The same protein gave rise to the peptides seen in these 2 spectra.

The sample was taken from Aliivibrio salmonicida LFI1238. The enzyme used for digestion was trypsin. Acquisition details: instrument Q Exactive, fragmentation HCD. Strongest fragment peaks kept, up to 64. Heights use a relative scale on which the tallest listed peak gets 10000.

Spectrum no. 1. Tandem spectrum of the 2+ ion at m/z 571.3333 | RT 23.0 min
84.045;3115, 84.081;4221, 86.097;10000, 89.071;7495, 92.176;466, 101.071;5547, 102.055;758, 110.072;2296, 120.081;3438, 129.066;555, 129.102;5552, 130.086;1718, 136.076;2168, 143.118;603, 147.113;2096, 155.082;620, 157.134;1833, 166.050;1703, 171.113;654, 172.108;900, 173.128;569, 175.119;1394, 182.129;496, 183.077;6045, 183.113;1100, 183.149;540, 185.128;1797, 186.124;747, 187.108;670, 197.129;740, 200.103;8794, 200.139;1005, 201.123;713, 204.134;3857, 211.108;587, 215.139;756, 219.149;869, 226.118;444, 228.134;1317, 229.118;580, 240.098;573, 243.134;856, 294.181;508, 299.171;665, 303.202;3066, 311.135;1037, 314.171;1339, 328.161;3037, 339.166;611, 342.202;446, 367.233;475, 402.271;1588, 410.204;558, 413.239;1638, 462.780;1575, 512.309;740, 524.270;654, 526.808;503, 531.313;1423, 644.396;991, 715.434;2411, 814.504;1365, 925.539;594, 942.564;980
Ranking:
- AQQVALEVVGK, 99%
Explained peaks: 86.097 [Imm-L/I]; 200.103 [b2]; 183.077 [b2-NH3]; 129.102 [y1-H2O]; 101.071 [Imm-Q]; 84.081 [Imm-K-NH3]; 204.134 [y2]; 84.045 [Imm-E-H2O]; 303.202 [y3]; 328.161 [b3]; 715.434 [y7]; 147.113 [y1]; 157.134 [AL-CO internal]; 185.128 [AL internal]; 130.086 [y1-NH3]; 413.239 [VALE internal]; 402.271 [y4]; 462.780 [y9-H2O++]; 531.313 [y5]; 814.504 [y8]; 314.171 [ALE internal]; 228.134 [QV internal]; 311.135 [b3-NH3]; 200.139 [QV-CO internal]; 644.396 [y6]; 942.564 [y9]; 172.108 [a2]; 243.134 [LE internal]; 102.055 [Imm-E]; 215.139 [LE-CO internal]; 186.124 [y2-H2O]; 201.123 [EV-CO internal]; 187.108 [y2-NH3]; 299.171 [QVA internal]; 171.113 [VA internal]; 143.118 [VA-CO internal]; 925.539 [y9-NH3]; 211.108 [EV-H2O internal]; 229.118 [EV internal]; 410.204 [b4-NH3]; 526.808 [y10-H2O++]; 342.202 [LEV internal]

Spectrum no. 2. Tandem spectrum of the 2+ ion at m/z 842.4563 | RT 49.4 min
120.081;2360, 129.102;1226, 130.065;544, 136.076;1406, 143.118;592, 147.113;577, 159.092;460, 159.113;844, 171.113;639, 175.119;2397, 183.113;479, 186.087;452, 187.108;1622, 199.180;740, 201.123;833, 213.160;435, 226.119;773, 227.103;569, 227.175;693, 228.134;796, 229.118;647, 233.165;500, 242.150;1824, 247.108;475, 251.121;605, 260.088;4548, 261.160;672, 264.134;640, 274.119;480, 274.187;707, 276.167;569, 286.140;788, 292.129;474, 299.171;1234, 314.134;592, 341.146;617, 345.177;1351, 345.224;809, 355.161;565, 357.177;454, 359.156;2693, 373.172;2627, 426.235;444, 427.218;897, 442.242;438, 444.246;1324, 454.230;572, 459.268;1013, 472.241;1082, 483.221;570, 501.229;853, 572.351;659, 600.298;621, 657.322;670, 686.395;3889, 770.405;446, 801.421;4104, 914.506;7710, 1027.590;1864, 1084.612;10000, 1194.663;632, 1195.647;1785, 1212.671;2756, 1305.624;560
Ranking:
- VSGDLQGIIDNLNAVR, 99%
Explained peaks: 1084.612 [y10]; 914.506 [y8]; 260.088 [SGD internal]; 801.421 [y7]; 686.395 [y6]; 1212.671 [y11]; 359.156 [b4]; 373.172 [SGDL internal]; 175.119 [y1]; 1027.590 [y9]; 242.150 [LQ internal]; 1195.647 [y11-NH3]; 187.108 [b2]; 444.246 [a5]; 299.171 [LQG internal]; 472.241 [b5]; 459.268 [y4]; 159.113 [a2]; 201.123 [DL-CO internal]; 345.224 [y3]; 228.134 [NL internal]; 286.140 [GDL internal]; 226.119 [b3-H2O]; 199.180 [II-CO internal]; 274.187 [y2]; 227.175 [II internal]; 657.322 [b7]; 572.351 [y5]; 229.118 [DL internal]; 171.113 [GI internal]; 1194.663 [y11-H2O]; 600.298 [b6]; 341.146 [b4-H2O]; 143.118 [GI-CO internal]; 454.230 [b5-H2O]; 357.177 [DLQ internal]; 186.087 [QG internal]; 770.405 [b8]; 442.242 [y4-NH3]

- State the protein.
  tRNA modification GTPase MnmE (mnmE, B6EP39).

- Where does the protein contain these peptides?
  AQQVALEVVGK (30-40), VSGDLQGIIDNLNAVR (190-205).

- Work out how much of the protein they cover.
  27 of its 455 residues (6%).